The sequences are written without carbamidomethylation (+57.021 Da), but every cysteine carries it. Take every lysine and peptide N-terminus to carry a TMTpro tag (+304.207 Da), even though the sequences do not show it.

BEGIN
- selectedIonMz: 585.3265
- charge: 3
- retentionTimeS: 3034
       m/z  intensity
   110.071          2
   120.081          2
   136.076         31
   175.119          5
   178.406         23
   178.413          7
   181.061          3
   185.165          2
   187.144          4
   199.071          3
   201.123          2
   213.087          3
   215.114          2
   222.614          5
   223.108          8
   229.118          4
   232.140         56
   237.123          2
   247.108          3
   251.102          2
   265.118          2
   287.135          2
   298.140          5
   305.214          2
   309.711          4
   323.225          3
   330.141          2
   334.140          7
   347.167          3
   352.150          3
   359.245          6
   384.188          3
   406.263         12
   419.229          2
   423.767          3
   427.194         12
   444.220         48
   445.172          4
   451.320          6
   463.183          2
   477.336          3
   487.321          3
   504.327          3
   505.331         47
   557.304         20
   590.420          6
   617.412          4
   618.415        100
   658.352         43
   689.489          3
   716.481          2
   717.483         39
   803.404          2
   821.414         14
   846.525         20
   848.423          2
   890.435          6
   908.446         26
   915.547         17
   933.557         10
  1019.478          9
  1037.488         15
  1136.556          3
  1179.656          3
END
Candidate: TVLVESYTLPDGR
Posterior probability: 99%
Modifications: only the fixed ones | Error: -0.3 ppm | Source protein: Actin-related protein 2 (ACTR2, P61160) | Species: Homo sapiens | Termini: one end was not made by the enzyme | Residues whose order the peaks leave open: none
Marked peaks: {"Imm-Y": 136.076, "y(1)": 175.119, "int. VE-CO": 201.123, "int. PD": 213.087, "y(2)-NH3": 215.114, "y(4) 2+": 222.614, "int. SY-CO": 223.108, "int. VE": 229.118, "y(2)": 232.140, "int. YT-CO": 237.123, "int. YT-H2O": 247.108, "int. SY": 251.102, "int. YT": 265.118, "tag ion": 305.214, "y(3)-NH3": 330.141, "int. SYT-H2O": 334.140, "y(3)": 347.167, "int. SYT": 352.150, "b(1)": 406.263, "y(4)-NH3": 427.194, "y(4)": 444.220, "a(2)": 477.336, "b(2)-H2O": 487.321, "b(2)": 505.331, "y(5)": 557.304, "a(3)": 590.420, "b(3)": 618.415, "y(6)": 658.352, "a(4)": 689.489, "b(4)": 717.483, "y(7)-H2O": 803.404, "y(7)": 821.414, "b(5)": 846.525, "y(8)-H2O": 890.435, "y(8)": 908.446, "b(6)-H2O": 915.547, "b(6)": 933.557, "y(9)-H2O": 1019.478, "y(9)": 1037.488, "y(10)": 1136.556, "b(8)-H2O": 1179.656}

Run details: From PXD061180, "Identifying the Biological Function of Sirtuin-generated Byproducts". Biological source: Homo sapiens. Conditions of this sample: strain: HCT116; material: cell lysate; extract: soluble fraction after 48-58 °C heat gradient; multiplexed treatments: water control, O-acetyl-ADP-ribose, ADP-ribose, nicotinamide, NAD, AMP (1 mM each). Enzymatic digestion was performed using trypsin. Mass spectrometer: Orbitrap Fusion Lumos. Fragmentation method: HCD.